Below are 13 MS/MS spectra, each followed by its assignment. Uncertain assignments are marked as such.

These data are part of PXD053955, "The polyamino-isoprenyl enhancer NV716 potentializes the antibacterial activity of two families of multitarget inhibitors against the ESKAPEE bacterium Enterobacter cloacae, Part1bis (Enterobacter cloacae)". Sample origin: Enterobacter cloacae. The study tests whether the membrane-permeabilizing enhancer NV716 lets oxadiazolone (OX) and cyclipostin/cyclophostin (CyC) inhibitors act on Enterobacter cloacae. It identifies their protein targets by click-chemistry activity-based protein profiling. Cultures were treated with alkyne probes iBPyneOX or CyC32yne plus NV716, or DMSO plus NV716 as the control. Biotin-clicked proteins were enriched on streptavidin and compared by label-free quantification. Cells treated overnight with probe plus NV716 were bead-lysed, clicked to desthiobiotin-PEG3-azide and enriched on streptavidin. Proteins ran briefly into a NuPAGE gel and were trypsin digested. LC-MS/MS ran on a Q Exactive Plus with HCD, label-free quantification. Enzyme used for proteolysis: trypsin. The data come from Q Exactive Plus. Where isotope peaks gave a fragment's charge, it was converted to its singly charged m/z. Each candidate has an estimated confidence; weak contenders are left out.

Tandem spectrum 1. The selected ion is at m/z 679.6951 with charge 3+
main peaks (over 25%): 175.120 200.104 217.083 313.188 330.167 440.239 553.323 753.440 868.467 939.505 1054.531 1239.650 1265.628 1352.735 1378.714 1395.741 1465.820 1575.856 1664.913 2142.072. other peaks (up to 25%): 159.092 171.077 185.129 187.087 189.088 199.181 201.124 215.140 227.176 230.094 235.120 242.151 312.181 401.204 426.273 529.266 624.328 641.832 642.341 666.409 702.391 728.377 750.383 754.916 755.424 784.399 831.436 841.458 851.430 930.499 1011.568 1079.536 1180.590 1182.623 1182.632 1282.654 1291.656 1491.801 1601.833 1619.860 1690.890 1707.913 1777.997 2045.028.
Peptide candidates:
- TDIAQLLGK(+43.01)DADSLLQHR: high, 85%
Elemental formula: C86H145N27O30
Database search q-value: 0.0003
Fragment matches:
  175.120 y1
  185.129 internal IA
  189.088 a2
  199.181 internal LL-CO
  200.104 internal AQ
  201.124 internal SL
  217.083 b2
  227.176 internal LL
  242.151 internal QL
  312.181 y2
  313.188 internal IAQ
  330.167 b3
  401.204 b4
  426.273 internal IAQL
  440.239 y3
  529.266 b5
  553.323 y4
  641.832 y11 2+
  666.409 y5
  753.440 y6
  754.916 y13 2+
  755.424 y13 2+ iso1
  868.467 y7
  939.505 y8
  1054.531 y9
  1265.628 y11-NH3
  1282.654 y11
  1378.714 y12-NH3
  1395.741 y12
  1491.801 y13-NH3
  1619.860 y14-NH3
  1690.890 y15-NH3
  1707.913 y15

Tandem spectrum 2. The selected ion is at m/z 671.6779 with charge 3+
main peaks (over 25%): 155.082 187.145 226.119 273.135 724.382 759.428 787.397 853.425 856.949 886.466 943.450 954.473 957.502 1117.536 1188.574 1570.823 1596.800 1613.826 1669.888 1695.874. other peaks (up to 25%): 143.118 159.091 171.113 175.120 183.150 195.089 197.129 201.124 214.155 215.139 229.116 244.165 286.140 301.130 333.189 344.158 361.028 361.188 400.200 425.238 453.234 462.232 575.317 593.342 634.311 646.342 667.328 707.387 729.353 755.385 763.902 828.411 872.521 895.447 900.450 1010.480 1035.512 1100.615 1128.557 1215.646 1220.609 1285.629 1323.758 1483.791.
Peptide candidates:
- (+43.01)-VGTGKGDAVDIAVDPIEGTR: moderate, 70%
- VGTGK(+43.01)GDAVDIAVDPIEGTR: very low, 15%
Fragment matches for the leading candidate:
  175.120 y1
  286.140 internal DAV
  333.189 y3
  425.238 internal VDPI
  462.232 y4
  575.317 y5
  729.353 b8
  755.385 y15-H2O 2+
  787.397 y7
  856.949 y17 2+
  886.466 y8
  943.450 b10
  957.502 y9
  1695.874 y17-NH3

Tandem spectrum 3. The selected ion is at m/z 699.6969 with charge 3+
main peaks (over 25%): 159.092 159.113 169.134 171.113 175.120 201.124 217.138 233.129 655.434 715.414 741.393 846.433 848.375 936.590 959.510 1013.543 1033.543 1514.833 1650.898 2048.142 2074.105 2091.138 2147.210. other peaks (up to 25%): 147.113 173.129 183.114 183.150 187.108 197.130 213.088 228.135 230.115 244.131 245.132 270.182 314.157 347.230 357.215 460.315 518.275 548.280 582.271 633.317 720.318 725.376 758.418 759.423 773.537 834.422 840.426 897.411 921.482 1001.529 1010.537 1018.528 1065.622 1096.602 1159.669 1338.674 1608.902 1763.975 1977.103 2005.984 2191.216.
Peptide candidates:
- VSFFAQQLGTPYPISDK(+43.01)R: low, 40%
Fragment matches:
  159.113 a2
  175.120 y1
  187.108 b2
  548.280 y4
  741.393 y6-NH3
  758.418 y6
  921.482 b8
  1018.528 y8

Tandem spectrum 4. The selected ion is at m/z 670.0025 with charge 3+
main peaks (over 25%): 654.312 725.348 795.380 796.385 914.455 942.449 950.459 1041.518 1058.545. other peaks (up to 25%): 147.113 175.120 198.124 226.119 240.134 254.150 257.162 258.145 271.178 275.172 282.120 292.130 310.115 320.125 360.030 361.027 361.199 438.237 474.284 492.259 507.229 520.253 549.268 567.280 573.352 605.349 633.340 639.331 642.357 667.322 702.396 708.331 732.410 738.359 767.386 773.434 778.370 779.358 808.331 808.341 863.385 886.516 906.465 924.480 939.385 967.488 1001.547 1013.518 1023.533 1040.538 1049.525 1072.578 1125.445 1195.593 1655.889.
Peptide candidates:
- DGHPLFAGFVK(+57.02)AASDYQK: low, 50%
- DGHPLFAGFVKAASD(+57.02)YQK: very low, 20%
Fragment matches for the leading candidate:
  147.113 y1
  257.162 y2-H2O
  258.145 y2-NH3
  275.172 y2
  282.120 a3
  310.115 b3
  438.237 y3
  492.259 a5
  520.253 b5
  633.340 internal PLFAGF
  639.331 a6
  667.322 b6
  738.359 b7
  767.386 a8
  795.380 b8
  914.455 a9
  942.449 b9
  950.459 y8-NH3
  967.488 y8
  1013.518 a10
  1041.518 b10
  1049.525 y9-NH3

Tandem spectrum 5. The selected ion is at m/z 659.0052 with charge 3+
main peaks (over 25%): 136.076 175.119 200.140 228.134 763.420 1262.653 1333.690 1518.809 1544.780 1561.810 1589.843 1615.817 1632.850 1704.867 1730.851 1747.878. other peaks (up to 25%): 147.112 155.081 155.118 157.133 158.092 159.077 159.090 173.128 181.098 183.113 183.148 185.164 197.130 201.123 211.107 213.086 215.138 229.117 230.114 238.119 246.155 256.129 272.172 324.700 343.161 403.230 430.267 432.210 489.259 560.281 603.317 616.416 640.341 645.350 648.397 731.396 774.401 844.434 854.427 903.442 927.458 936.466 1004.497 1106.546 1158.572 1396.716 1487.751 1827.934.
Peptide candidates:
- NLDAGK(+43.01)AGVEVDDRGFIR: low, 40%
Fragment matches:
  158.092 y1-NH3
  175.119 y1
  200.140 a2
  201.123 internal LD-CO
  211.107 b2-NH3
  228.134 b2
  229.117 internal LD
  324.700 y5 2+
  343.161 b3
  489.259 y8 2+
  603.317 y10 2+
  648.397 y5
  763.420 y6
  1106.546 y9
  1262.653 y11
  1333.690 y12
  1487.751 y13-NH3
  1544.780 y14-NH3
  1561.810 y14
  1615.817 y15-NH3
  1632.850 y15
  1730.851 y16-NH3
  1747.878 y16

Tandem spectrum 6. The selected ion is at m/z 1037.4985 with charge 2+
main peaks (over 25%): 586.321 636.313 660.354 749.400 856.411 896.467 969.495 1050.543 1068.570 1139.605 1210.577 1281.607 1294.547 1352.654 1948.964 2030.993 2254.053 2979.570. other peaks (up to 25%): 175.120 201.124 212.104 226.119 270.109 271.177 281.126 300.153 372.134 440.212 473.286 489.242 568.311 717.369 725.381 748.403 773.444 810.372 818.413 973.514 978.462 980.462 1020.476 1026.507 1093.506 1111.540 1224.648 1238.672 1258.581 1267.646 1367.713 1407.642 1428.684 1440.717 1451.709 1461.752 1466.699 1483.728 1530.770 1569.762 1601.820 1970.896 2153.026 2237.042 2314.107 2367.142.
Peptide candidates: no confident match

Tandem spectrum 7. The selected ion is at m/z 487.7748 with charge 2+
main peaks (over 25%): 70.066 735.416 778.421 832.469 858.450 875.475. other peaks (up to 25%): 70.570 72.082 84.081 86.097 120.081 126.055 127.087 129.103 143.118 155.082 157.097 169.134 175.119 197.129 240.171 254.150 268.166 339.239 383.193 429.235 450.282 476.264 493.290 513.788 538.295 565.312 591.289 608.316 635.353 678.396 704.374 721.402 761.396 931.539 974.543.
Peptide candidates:
- VPGLDFK(+43.01)R: high, 85%
Elemental formula: C44H71N13O12
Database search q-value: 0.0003
Fragment matches:
  70.066 P immonium
  72.082 V immonium
  86.097 L/I immonium
  120.081 F immonium
  127.087 internal PG-CO
  155.082 internal PG
  169.134 a2
  175.119 y1
  197.129 b2
  254.150 b3
  268.166 internal PGL
  383.193 internal PGLD
  429.235 y7-H2O 2+
  476.264 y3-NH3
  493.290 y3
  591.289 y4-NH3
  608.316 y4
  704.374 y5-NH3
  721.402 y5
  761.396 y6-NH3
  778.421 y6
  858.450 y7-NH3
  875.475 y7
  974.543 prec

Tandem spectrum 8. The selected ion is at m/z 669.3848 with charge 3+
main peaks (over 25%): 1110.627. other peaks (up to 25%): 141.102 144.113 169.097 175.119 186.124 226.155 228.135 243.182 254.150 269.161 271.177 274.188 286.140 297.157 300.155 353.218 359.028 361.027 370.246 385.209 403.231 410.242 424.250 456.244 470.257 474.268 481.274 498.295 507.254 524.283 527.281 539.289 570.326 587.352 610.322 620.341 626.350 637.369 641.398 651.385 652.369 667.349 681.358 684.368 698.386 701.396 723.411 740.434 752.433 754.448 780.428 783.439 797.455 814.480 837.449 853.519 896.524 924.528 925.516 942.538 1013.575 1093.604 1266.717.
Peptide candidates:
- (+43.01)-KVVADIAGVPAQINIAEVR: high, 90%
Elemental formula: C88H152N26O27
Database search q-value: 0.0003
Fragment matches:
  141.102 internal PA-CO
  144.113 a1
  169.097 internal PA
  175.119 y1
  228.135 internal IN
  243.182 a2
  254.150 b2-NH3
  271.177 b2
  274.188 y2
  286.140 internal VAD
  297.157 internal PAQ
  300.155 internal ADI
  353.218 b3-NH3
  370.246 b3
  385.209 internal VVAD
  403.231 y3
  410.242 internal PAQI
  474.268 y4
  524.283 internal PAQIN
  539.289 b5-NH3
  570.326 y5-NH3
  587.352 y5
  637.369 internal PAQINI
  651.385 b6-H2O
  652.369 b6-NH3
  684.368 y6-NH3
  701.396 y6
  723.411 b7-NH3
  740.434 b7
  780.428 b8-NH3
  783.439 y15 2+
  797.455 b8
  814.480 y7
  896.524 b9
  924.528 y8-H2O
  925.516 y8-NH3
  942.538 y8
  1013.575 y9
  1093.604 y10-NH3
  1110.627 y10
  1266.717 y12

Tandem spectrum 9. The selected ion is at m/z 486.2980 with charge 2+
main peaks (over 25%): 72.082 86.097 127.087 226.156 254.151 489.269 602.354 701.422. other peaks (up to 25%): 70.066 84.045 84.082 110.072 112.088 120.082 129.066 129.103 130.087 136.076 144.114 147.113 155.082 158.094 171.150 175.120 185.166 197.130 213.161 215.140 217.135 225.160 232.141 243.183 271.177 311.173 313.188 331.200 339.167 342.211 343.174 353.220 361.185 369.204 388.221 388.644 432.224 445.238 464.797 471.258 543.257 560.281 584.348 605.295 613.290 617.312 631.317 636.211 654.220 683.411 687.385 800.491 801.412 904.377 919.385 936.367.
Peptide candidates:
- K(+43.01)VVLTGPSK: high, 90%
Elemental formula: C43H78N12O13
Fragment matches:
  70.066 P immonium
  72.082 V immonium
  84.082 K-NH3 immonium
  86.097 L/I immonium
  127.087 internal GP-CO
  129.103 y1-H2O
  130.087 y1-NH3
  144.114 a1
  147.113 y1
  155.082 internal GP
  185.166 internal VL-CO
  197.130 internal LT-H2O
  213.161 internal VL
  215.140 internal LT
  243.183 a2
  254.151 b2-NH3
  271.177 b2
  313.188 y3-H2O
  331.200 y3
  342.211 y7-H2O 2+
  353.220 b3-NH3
  388.221 y4
  471.258 y5-H2O
  489.269 y5
  584.348 y6-H2O
  602.354 y6
  683.411 y7-H2O
  701.422 y7
  800.491 y8

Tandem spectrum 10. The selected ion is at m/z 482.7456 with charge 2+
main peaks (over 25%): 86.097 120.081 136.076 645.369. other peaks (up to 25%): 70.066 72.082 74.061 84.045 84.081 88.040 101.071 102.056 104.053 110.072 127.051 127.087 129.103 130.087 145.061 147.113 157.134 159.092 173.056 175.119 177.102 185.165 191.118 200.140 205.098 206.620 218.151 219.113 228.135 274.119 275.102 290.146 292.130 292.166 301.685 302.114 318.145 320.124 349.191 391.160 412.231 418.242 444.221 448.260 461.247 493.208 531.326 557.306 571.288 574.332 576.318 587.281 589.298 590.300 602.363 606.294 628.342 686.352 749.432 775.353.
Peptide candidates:
- DGFALK(+43.01)DR: high, 90%
Elemental formula: C41H65N13O14
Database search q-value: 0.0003
Fragment matches:
  86.097 L/I immonium
  88.040 a1
  120.081 F immonium
  145.061 a2
  173.056 b2
  175.119 y1
  177.102 internal GF-CO
  191.118 internal FA-CO
  205.098 internal GF
  219.113 internal FA
  290.146 y2
  292.130 a3
  302.114 b3-H2O
  320.124 b3
  391.160 b4
  444.221 y3-NH3
  461.247 y3
  557.306 y4-NH3
  574.332 y4
  628.342 y5-NH3
  645.369 y5

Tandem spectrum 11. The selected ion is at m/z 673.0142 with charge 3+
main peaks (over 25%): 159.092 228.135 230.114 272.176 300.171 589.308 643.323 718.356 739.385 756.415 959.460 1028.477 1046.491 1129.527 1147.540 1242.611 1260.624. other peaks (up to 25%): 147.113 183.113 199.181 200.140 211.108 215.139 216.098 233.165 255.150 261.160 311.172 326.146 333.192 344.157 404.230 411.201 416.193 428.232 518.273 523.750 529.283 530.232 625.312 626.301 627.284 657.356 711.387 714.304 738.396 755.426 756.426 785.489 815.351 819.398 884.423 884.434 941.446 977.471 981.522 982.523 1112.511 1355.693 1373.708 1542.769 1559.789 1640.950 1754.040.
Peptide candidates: unidentified

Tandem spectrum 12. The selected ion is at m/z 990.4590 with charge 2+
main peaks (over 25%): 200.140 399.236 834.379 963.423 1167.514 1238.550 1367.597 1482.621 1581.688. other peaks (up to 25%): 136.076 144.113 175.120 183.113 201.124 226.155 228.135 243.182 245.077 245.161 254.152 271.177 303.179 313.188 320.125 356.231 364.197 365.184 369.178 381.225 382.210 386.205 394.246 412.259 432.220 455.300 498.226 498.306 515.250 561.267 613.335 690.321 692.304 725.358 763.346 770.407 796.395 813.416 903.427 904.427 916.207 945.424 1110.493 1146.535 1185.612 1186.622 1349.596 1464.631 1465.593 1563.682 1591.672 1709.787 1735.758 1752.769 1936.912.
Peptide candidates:
- NIK(+43.01)VDEAGFEAAMEEQR: high, 90%
Elemental formula: C82H130N24O31S
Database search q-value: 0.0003
Fragment matches:
  175.120 y1
  200.140 a2
  228.135 b2
  243.182 internal K(+43.01)V-CO
  245.077 internal DE
  271.177 internal K(+43.01)V
  303.179 y2
  381.225 b3-H2O
  382.210 b3-NH3
  386.205 internal K(+43.01)VD
  399.236 b3
  432.220 y3
  498.306 b4
  515.250 internal K(+43.01)VDE
  561.267 y4
  613.335 b5
  692.304 y5
  763.346 y6
  813.416 b7
  834.379 y7
  963.423 y8
  1110.493 y9
  1167.514 y10
  1238.550 y11
  1367.597 y12
  1465.593 y13-NH3
  1482.621 y13
  1563.682 y14-H2O
  1581.688 y14
  1735.758 y15-NH3

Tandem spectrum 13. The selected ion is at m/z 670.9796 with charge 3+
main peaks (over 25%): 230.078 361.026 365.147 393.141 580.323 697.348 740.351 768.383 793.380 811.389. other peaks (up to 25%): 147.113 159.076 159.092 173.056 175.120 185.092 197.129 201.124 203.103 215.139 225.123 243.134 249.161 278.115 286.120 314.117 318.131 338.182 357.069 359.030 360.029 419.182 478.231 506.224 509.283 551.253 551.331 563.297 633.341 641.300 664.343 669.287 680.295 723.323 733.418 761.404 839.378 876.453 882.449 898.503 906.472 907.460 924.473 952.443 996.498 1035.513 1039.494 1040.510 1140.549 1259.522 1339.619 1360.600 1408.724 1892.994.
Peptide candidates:
- DGGYLYTTTDIAC(+57.02)AK(+43.01)YR: high, 90%
Elemental formula: C87H131N23O30S
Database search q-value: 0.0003
Fragment matches:
  173.056 b2
  175.120 y1
  185.092 internal TT-H2O
  203.103 internal TT
  230.078 b3
  278.115 internal GGY
  318.131 internal TTD
  338.182 y2
  365.147 a4
  393.141 b4
  478.231 a5
  506.224 b5
  509.283 y3
  563.297 y4-NH3
  580.323 y4
  669.287 b6
  723.323 y5-NH3
  740.351 y5
  811.389 y6
  924.473 y7
  1039.494 y8
  1140.549 y9